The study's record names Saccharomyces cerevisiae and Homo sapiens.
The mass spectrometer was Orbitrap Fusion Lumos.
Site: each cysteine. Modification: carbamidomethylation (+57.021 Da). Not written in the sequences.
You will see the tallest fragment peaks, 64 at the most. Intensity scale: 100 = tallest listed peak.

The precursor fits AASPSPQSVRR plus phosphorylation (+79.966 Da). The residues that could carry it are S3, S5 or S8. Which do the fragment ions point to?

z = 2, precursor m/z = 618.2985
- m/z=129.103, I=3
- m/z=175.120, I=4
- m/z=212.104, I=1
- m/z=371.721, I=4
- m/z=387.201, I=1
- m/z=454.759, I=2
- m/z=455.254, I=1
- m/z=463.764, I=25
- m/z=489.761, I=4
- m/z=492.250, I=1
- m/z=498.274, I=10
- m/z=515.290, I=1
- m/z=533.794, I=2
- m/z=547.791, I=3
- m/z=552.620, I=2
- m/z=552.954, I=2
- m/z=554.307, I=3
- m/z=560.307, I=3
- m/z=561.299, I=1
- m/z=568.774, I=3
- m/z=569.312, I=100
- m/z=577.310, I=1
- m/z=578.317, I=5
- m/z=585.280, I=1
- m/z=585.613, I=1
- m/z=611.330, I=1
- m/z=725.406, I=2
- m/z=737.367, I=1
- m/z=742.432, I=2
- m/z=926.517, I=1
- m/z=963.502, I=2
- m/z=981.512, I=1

y8 2+ at 463.764 and y8 at 926.517 will fit S3 but will not fit S5. The fragment evidence, y6 2+ at 371.721, y8 2+ at 463.764 and y6 at 742.432, agrees with S3 but not with S8. Site assignment: S3 (AAS[Phospho]PSPQSVRR).

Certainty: 98%
Peak labels: 175.120 [y1], 212.104 [b3-H3PO4], 371.721 [y6 2+], 454.759 [y8-H2O 2+], 455.254 [y8-NH3 2+], 463.764 [y8 2+], 498.274 [y9-H3PO4 2+], 533.794 [y10-H3PO4 2+], 569.312 [prec-H3PO4 2+], 725.406 [y6-NH3], 742.432 [y6], 926.517 [y8], 963.502 [b10-H3PO4]